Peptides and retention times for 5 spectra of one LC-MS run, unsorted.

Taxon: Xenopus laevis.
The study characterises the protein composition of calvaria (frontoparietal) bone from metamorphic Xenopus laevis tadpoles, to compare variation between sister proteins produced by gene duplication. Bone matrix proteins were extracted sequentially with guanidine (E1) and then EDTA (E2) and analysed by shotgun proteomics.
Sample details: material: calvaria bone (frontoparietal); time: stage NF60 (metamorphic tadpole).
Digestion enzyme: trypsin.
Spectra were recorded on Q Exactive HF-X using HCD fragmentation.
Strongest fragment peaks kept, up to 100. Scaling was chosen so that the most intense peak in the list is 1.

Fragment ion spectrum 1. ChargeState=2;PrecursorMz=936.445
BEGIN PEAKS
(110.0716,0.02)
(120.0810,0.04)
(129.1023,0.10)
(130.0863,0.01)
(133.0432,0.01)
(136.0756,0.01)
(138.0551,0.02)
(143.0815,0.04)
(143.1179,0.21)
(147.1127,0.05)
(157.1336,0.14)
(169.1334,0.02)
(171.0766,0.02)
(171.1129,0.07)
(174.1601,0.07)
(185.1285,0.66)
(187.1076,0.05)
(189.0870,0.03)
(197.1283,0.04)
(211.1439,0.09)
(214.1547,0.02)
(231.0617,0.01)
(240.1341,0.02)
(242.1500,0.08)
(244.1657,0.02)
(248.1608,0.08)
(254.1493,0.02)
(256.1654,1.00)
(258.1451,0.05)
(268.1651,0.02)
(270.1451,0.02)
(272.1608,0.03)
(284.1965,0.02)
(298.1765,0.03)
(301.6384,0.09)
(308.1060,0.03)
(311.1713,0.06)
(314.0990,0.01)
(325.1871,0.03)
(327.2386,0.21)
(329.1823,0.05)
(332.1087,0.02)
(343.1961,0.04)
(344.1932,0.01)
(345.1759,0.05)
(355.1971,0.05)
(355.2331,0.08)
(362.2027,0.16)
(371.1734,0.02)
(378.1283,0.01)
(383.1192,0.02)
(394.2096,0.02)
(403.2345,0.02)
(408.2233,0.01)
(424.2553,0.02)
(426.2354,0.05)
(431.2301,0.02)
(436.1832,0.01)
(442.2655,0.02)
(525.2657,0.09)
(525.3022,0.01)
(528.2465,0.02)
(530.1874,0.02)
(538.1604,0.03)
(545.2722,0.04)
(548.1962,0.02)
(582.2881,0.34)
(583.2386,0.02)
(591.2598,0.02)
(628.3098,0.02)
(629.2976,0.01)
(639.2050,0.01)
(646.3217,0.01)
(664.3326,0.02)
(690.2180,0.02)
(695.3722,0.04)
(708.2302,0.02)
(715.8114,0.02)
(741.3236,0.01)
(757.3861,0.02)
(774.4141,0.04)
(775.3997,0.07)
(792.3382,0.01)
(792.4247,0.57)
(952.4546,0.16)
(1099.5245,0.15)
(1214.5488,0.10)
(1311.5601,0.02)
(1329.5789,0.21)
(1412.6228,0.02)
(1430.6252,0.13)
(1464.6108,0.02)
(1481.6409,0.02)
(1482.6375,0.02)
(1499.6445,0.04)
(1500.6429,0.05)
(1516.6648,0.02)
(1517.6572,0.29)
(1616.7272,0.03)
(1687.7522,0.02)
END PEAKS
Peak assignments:
- 120.0810: F immonium
- 129.1023: y1-H2O+
- 130.0863: y1-NH3+
- 133.0432: C(cam) immonium
- 136.0756: Y immonium
- 143.0815: int(AA)
- 143.1179: int(AV-CO)
- 147.1127: y1+
- 157.1336: a2+
- 171.0766: int(ST-H2O)
- 171.1129: int(AV)
- 185.1285: b2+
- 187.1076: int(VS)
- 189.0870: int(ST)
- 211.1439: int(PL)
- 231.0617: int(N(deam)D)
- 240.1341: int(AVS-H2O)
- 242.1500: int(AAV)
- 248.1608: y2+
- 256.1654: b3+
- 258.1451: int(AVS)
- 268.1651: int(PLG)
- 308.1060: int(FC(cam))
- 314.0990: int(TN(deam)D-H2O)
- 327.2386: a4+
- 329.1823: int(AAVS)
- 332.1087: int(TN(deam)D)
- 344.1932: y3-H2O+
- 345.1759: y3-NH3+
- 355.2331: b4+
- 362.2027: y3+
- 371.1734: int(C(cam)PL)
- 378.1283: int(N(deam)DF)
- 424.2553: b5-H2O+
- 431.2301: int(PLGY)
- 436.1832: int(GYNT)
- 442.2655: b5+
- 525.2657: y4+
- 525.3022: b6-H2O+
- 538.1604: int(N(deam)DFC(cam))
- 545.2722: int(PLGYN)
- 582.2881: y5+
- 646.3217: int(PLGYNT)
- 695.3722: y6+
- 715.8114: y12++
- 774.4141: y7-H2O+
- 775.3997: y7-NH3+
- 792.4247: y7+
- 952.4546: y8+
- 1099.5245: y9+
- 1214.5488: y10+
- 1311.5601: y11-H2O+
- 1329.5789: y11+
- 1412.6228: y12-H2O+
- 1430.6252: y12+
- 1499.6445: y13-H2O+
- 1500.6429: y13-NH3+
- 1517.6572: y13+
- 1616.7272: y14+
- 1687.7522: y15+
Top hit: IAAVSTN(deam)DFC(cam)PLGYNTK
Estimated probability: 0.99
Lower-ranked matches: none in contention
Retention time: 41.7 min

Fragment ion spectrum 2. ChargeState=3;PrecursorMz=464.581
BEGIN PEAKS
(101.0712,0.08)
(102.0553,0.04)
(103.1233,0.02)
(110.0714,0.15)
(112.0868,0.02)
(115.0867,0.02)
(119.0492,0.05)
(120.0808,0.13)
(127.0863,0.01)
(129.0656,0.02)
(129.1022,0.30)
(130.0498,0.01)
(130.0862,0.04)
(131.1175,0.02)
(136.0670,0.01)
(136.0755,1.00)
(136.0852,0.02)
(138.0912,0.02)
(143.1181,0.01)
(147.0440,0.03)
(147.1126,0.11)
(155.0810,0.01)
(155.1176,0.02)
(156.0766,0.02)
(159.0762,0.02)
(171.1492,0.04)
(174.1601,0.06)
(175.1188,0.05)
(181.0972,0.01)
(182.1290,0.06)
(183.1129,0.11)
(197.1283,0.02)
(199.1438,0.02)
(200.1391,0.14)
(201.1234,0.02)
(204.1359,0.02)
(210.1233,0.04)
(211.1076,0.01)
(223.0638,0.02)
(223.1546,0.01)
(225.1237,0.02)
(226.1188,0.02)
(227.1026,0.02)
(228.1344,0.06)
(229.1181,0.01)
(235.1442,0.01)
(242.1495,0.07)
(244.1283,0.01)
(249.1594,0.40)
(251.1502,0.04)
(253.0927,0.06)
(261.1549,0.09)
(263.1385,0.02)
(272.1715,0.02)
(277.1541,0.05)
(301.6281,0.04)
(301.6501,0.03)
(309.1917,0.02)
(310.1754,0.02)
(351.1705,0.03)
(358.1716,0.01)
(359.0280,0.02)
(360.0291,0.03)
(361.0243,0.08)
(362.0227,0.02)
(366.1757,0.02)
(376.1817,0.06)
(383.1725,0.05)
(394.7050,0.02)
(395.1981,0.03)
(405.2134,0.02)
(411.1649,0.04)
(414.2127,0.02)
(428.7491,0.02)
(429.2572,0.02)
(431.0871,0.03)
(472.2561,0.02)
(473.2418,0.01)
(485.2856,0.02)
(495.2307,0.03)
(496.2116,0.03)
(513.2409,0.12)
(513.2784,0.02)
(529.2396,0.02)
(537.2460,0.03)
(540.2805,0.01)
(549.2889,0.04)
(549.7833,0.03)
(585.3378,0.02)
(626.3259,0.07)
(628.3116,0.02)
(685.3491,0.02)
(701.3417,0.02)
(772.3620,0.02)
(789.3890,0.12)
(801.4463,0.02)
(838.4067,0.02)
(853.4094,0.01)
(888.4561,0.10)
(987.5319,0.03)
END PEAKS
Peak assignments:
- 101.0712: Q immonium
- 110.0714: H immonium
- 129.1022: y1-H2O+
- 130.0862: y1-NH3+
- 136.0755: Y immonium
- 147.1126: y1+
- 171.1492: int(VV-CO)
- 199.1438: int(VV)
- 200.1391: int(QV-CO)
- 223.1546: int(LH-CO)
- 228.1344: int(QV)
- 235.1442: int(VY-CO)
- 242.1495: int(IQ)
- 244.1283: y2-NH3+
- 249.1594: a2+
- 251.1502: int(LH)
- 253.0927: int(HN(deam))
- 261.1549: y2+
- 263.1385: int(VY)
- 277.1541: b2+
- 358.1716: y3-H2O+
- 366.1757: int(LHN(deam))
- 376.1817: y3+
- 395.1981: y6++
- 405.2134: b3+
- 414.2127: int(YLH)
- 495.2307: y4-H2O+
- 496.2116: y4-NH3+
- 513.2409: y4+
- 513.2784: int(VYLH)
- 529.2396: int(YLHN(deam))
- 549.7833: y9-NH3++
- 585.3378: b5-H2O+
- 626.3259: y5+
- 772.3620: y6-NH3+
- 789.3890: y6+
- 888.4561: y7+
- 987.5319: y8+
Top hit: YIQVVYLHN(deam)NK
Estimated probability: 0.95
Lower-ranked matches: none in contention
Retention time: 26.9 min

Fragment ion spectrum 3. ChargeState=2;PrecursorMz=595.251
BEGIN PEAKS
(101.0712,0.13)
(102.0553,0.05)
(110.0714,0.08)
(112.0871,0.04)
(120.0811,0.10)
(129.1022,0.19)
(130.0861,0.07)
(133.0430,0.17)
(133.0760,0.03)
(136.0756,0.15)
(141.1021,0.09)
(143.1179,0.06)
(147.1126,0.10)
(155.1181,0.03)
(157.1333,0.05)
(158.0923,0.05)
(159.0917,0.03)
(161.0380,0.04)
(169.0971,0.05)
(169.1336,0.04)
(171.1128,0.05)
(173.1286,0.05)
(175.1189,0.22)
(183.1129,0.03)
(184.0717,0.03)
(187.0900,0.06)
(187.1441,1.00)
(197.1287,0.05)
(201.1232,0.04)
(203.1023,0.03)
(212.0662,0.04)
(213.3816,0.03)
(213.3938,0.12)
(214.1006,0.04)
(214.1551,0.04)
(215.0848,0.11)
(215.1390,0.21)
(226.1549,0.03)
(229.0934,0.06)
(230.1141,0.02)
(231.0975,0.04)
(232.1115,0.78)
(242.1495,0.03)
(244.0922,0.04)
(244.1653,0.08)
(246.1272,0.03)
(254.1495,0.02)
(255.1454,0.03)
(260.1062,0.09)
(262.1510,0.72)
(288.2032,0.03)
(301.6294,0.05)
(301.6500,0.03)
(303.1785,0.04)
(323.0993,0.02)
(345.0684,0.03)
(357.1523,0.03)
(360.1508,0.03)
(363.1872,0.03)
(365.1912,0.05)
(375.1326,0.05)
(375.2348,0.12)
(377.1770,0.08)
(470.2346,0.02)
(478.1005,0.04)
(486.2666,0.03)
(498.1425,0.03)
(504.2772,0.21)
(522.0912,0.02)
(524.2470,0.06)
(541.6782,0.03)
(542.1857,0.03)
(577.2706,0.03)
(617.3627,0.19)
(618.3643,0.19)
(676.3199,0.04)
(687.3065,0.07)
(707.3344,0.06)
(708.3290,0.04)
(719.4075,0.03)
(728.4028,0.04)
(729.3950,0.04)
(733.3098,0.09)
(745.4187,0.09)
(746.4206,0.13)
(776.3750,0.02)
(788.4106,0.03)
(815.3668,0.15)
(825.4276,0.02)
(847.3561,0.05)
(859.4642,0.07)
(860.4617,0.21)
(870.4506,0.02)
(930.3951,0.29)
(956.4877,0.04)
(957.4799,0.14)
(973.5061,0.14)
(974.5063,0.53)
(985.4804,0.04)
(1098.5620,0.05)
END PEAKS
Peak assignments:
- 112.0871: R-NH3 immonium
- 120.0811: F immonium
- 133.0430: a1+
- 136.0756: Y immonium
- 158.0923: y1-NH3+
- 175.1189: y1+
- 232.1115: a2+
- 244.0922: int(DGA)
- 260.1062: b2+
- 262.1510: y2+
- 360.1508: y3-NH3+
- 375.1326: b3+
- 377.1770: y3+
- 524.2470: y4+
- 687.3065: y5+
- 815.3668: y7+
- 930.3951: y8+
Top hit: C(cam)VDGAYFN(deam)SR
Estimated probability: 0.99
Lower-ranked matches: none in contention
Retention time: 25.1 min

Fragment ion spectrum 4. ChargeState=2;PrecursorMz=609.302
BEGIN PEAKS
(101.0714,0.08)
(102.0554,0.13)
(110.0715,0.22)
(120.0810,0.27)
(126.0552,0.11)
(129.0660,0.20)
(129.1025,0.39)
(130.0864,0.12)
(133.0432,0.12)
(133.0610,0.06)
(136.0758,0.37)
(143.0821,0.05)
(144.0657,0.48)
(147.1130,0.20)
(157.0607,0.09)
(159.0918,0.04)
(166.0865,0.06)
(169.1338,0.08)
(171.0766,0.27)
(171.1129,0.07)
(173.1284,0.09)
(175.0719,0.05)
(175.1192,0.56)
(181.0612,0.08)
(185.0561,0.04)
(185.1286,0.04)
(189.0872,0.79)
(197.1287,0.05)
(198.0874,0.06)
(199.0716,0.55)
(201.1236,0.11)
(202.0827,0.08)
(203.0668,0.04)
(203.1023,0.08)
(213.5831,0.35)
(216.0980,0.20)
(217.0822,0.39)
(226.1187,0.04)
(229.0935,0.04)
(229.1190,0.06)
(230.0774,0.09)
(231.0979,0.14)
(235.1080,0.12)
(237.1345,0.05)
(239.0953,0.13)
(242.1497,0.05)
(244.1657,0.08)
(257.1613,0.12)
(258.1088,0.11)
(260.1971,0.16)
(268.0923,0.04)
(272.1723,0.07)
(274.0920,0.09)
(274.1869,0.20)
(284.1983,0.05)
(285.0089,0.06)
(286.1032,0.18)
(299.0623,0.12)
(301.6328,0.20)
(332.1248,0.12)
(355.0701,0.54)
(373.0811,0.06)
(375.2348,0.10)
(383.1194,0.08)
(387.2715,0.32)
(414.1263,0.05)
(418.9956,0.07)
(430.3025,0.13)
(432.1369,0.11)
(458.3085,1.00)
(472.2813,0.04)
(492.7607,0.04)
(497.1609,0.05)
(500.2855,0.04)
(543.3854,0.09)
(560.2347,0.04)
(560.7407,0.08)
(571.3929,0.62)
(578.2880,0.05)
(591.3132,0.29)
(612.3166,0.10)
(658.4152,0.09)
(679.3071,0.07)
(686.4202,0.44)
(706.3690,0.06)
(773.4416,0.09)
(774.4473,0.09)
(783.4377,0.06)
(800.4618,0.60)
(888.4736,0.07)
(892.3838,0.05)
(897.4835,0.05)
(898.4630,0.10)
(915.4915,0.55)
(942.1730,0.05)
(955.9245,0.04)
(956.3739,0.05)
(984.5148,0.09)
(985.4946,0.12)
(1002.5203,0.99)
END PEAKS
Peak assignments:
- 129.1025: y1-H2O+
- 130.0864: y1-NH3+
- 147.1130: y1+
- 198.0874: b2-H2O+
- 199.0716: b2-NH3+
- 216.0980: b2+
- 260.1971: y2+
- 430.3025: y4+
- 543.3854: y5+
- 658.4152: y6+
- 773.4416: y7+
- 774.4473: y7+ M+1
- 888.4736: y8+
- 1002.5203: y9+
Top hit: TNNDN(deam)DIGLLK
Estimated probability: 0.98
Lower-ranked matches: none in contention
Retention time: 29.9 min

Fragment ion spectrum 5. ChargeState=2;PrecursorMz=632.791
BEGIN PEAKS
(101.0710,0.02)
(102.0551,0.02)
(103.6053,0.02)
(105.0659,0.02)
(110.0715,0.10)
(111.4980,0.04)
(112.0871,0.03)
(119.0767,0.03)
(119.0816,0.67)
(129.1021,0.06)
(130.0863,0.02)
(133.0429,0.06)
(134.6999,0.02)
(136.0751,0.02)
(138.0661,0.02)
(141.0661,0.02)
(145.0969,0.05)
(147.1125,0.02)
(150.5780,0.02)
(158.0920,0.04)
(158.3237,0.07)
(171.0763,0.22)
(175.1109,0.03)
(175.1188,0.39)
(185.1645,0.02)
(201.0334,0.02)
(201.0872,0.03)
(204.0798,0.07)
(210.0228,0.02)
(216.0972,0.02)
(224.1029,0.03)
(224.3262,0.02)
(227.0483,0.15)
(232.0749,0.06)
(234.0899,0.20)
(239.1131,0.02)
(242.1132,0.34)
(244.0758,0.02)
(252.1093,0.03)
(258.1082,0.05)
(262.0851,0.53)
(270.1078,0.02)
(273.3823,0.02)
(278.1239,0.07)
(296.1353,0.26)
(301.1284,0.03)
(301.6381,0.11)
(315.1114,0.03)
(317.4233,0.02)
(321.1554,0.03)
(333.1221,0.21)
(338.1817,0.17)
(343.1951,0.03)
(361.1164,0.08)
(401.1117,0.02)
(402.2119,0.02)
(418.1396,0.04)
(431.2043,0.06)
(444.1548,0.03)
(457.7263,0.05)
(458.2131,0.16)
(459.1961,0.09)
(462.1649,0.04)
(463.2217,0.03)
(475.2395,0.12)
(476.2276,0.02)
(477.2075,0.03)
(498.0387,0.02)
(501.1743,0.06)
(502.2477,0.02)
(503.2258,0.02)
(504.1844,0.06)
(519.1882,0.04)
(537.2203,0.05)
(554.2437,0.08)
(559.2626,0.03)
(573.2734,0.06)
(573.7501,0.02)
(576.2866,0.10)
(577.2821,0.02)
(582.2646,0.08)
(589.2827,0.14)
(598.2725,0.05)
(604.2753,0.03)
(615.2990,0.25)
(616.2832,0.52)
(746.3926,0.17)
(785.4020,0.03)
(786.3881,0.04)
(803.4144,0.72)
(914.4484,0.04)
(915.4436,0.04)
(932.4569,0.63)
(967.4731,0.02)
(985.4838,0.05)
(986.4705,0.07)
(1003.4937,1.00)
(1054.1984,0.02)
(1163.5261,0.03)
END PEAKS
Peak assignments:
- 102.0551: E immonium
- 110.0715: H immonium
- 112.0871: R-NH3 immonium
- 133.0429: C(cam) immonium
- 136.0751: Y immonium
- 158.0920: y1-NH3+
- 175.1188: y1+
- 201.0872: int(AE)
- 204.0798: int(C(cam)A-CO)
- 232.0749: int(C(cam)A)
- 234.0899: a2+
- 239.1131: int(TH)
- 244.0758: b2-H2O+
- 258.1082: int(AEG)
- 262.0851: b2+
- 278.1239: int(GTH-H2O)
- 296.1353: int(GTH)
- 301.1284: int(HY)
- 315.1114: b3-H2O+
- 321.1554: y2-NH3+
- 333.1221: b3+
- 338.1817: y2+
- 361.1164: int(C(cam)AE)
- 402.2119: y7++
- 418.1396: int(C(cam)AEG)
- 444.1548: b4-H2O+
- 457.7263: y8-H2O++
- 458.2131: y3-NH3+
- 459.1961: int(GTHY)
- 462.1649: b4+
- 475.2395: y3+
- 501.1743: b5-H2O+
- 502.2477: y9++
- 519.1882: b5+
- 559.2626: y4-NH3+
- 573.7501: y10-NH3++
- 576.2866: y4+
- 582.2646: y10++
- 615.2990: y5-H2O+
- 616.2832: y5-NH3+
- 746.3926: y6+
- 785.4020: y7-H2O+
- 786.3881: y7-NH3+
- 803.4144: y7+
- 914.4484: y8-H2O+
- 915.4436: y8-H2O+ M+1
- 932.4569: y8+
- 985.4838: y9-H2O+
- 986.4705: y9-NH3+
- 1003.4937: y9+
- 1163.5261: y10+
Top hit: TC(cam)AEGIGTHYR
Estimated probability: 0.99
Lower-ranked matches: none in contention
Retention time: 17.0 min